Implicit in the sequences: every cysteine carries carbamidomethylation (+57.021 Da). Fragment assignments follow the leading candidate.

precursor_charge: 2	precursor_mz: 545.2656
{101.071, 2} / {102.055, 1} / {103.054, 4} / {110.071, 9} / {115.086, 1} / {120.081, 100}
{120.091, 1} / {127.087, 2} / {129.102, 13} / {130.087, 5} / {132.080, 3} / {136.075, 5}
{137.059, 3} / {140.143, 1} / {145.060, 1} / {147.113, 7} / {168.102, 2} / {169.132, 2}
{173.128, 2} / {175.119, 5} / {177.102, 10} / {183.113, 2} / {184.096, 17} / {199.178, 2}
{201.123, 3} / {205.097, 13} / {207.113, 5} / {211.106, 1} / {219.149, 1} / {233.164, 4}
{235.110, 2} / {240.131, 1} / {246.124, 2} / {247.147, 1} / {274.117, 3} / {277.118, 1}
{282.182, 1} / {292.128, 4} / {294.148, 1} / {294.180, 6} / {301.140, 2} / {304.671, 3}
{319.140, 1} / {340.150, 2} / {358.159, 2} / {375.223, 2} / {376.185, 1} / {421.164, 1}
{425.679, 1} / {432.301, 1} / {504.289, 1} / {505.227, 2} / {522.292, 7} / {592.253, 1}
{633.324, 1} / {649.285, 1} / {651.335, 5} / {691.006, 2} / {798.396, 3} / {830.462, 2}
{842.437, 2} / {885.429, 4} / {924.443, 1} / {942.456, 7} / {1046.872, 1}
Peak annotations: E immonium = 102.055, F immonium = 120.081, y1-H2O = 129.102, y1-NH3 = 130.087, int. GS = 145.060, y1 = 147.113, a2 = 177.102, b2 = 205.097, b3-H2O = 274.117, int. FE = 277.118, b3 = 292.128, y2 = 294.180, int. EK(+100.02)-H2O = 340.150, int. EK(+100.02) = 358.159, int. K(+100.02)F = 376.185, int. FEK(+100.02) = 505.227, y3 = 522.292, y4-H2O = 633.324, y4 = 651.335, y5 = 798.396, y6 = 885.429, y7-H2O = 924.443, y7 = 942.456
Leading candidate: FGSFEK(+100.02)FK
Reliability: 0.90
Next best: n/a
PTMs: succinylation on K6; Chemical formula: C53H72N10O15; Protein match: Superoxide dismutase [Mn], mitochondrial (Sod2, P09671); Order not fixed by the main ion series: none

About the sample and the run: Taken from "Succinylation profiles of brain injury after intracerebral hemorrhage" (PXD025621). The sample was sourced from Mus musculus. Experimental condition: strain: C57BL/6; material: brain tissue; treatment: sham (saline injection); time: 3 days after surgery; extract: succinyllysine-enriched peptides. Proteins were digested with trypsin. Recorded with HCD fragmentation (instrument: Q Exactive HF).